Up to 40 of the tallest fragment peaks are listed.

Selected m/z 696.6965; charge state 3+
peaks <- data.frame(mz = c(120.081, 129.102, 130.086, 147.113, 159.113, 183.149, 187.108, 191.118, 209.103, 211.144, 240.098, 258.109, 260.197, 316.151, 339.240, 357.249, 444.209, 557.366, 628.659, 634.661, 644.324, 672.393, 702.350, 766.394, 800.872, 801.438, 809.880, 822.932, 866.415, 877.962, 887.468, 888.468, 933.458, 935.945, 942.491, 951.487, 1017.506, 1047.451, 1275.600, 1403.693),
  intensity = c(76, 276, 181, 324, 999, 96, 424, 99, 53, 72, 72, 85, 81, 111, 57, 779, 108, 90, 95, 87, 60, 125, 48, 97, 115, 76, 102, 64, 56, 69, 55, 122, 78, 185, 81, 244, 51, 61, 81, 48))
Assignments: [(147.113, "y1 +K"), (260.197, "y2 +L"), (357.249, "y3 +P"), (557.366, "y5 +SI"), (672.393, "y6 +D"), (801.438, "y7 +E"), (888.468, "y8 +S"), (1017.506, "y9 +E"), (1275.600, "y11 +EE"), (1403.693, "y12 +K"), (702.350, "y12²⁺"), (766.394, "y13²⁺ +K"), (822.932, "y14²⁺ +I"), (951.487, "y16²⁺ +EQ"), (634.661, "y16³⁺"), (187.108, "b2 +SV"), (316.151, "b3 +E"), (444.209, "b4 +Q"), (644.324, "b11²⁺"), (809.880, "b14²⁺ +EDS"), (866.415, "b15²⁺ +I"), (129.102, "y1-H2O"), (130.086, "y1-NH3"), (339.240, "y3-H2O"), (877.962, "y15-H2O²⁺"), (942.491, "y16-H2O²⁺"), (800.872, "b14-H2O²⁺"), (159.113, "a2"), (183.149, "int(IP-CO)"), (211.144, "int(IP)"), (240.098, "int(EQ-H2O)"), (258.109, "int(EQ)")]
Potential peptides:
  SVEQIKKEEESEDSIPLK (prob. 0.99)
Modified residues: none; Formula: C89H150N22O35; Calculated mass: 2087.0634 Da; Error: +2.0 ppm; Matched intensity: 88%; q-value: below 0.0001; Protein match: Bromodomain-containing protein 8 isoform X1 (LOC113509047, A0A7E5X4G7); Position in protein: 580-597; Taxon: Trichoplusia ni; Precursor neutral mass: 2087.068 Da

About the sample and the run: Source species: Trichoplusia ni. enzyme=trypsin. Acquisition details: instrument Orbitrap Exploris 480, fragmentation HCD.